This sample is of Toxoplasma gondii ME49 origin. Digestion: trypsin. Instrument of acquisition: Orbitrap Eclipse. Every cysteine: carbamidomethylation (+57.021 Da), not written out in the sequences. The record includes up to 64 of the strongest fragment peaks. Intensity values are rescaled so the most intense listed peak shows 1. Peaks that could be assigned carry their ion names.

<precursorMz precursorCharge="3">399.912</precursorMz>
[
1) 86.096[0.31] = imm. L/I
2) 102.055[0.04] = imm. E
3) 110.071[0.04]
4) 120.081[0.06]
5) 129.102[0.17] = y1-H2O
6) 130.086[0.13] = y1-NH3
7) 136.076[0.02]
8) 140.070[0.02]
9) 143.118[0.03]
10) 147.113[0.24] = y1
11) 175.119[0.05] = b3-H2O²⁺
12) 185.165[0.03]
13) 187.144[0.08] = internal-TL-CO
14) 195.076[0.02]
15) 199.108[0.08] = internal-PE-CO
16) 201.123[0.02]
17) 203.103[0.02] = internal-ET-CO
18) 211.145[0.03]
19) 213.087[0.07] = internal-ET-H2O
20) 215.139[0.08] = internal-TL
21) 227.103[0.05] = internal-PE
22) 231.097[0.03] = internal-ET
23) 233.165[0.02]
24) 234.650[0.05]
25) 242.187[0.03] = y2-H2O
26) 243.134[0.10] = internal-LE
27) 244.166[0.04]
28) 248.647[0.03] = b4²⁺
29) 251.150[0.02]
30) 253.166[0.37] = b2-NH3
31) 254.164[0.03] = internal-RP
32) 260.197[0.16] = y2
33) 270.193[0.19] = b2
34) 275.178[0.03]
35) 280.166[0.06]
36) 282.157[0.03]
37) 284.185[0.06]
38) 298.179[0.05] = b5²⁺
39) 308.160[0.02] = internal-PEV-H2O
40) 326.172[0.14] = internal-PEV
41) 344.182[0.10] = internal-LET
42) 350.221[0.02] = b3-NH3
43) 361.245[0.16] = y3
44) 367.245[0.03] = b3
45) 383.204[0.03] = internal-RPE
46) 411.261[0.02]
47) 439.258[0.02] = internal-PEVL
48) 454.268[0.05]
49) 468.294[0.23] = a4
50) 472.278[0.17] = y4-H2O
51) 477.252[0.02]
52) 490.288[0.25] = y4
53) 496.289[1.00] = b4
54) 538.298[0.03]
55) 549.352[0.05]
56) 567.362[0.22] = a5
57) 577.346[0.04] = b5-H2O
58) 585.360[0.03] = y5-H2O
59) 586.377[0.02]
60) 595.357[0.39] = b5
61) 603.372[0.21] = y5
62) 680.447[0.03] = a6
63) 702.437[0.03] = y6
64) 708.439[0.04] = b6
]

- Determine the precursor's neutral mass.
  1196.714 Da, where the mass equals 3 times (m/z − 1.00728).

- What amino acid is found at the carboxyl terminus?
  K = lysine.

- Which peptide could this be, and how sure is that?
  LRPEVLETLK
P(correct): 99%